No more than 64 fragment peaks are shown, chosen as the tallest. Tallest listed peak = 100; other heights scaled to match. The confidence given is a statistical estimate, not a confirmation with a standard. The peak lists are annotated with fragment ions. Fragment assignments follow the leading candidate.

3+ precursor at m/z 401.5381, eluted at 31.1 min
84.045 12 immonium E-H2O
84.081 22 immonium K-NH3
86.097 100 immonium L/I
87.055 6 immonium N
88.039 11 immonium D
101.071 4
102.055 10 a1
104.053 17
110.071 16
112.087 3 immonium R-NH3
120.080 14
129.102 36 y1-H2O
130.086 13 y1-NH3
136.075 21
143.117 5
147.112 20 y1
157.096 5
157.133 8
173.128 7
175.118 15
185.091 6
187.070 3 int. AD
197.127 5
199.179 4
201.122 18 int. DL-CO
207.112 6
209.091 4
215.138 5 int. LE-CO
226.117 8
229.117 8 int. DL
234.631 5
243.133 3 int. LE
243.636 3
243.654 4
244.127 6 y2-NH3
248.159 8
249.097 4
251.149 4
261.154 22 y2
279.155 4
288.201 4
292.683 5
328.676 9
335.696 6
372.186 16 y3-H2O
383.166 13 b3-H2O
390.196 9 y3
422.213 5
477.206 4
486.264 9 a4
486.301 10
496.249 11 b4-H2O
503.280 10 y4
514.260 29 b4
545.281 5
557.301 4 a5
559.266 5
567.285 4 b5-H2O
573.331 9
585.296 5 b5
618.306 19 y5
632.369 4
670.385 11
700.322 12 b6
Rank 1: ERDLADLENK
How sure: 0.99
Modifications: none; Calculated monoisotopic mass: 1201.5939 Da; Precursor error: -1.2 ppm; Protein: Envoplakin a (evpla, A0A671YGU6); Position in protein: 942-951; Organism: Sparus aurata; Precursor neutral mass: 1201.592 Da; Order not fixed by the main ion series: E1-L4

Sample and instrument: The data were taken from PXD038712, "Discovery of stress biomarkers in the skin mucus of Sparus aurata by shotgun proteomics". Species: Sparus aurata. Experimental condition: material: skin mucus; treatment: hypoxia. Protein cleavage by trypsin. For these measurements the instrument was Q Exactive.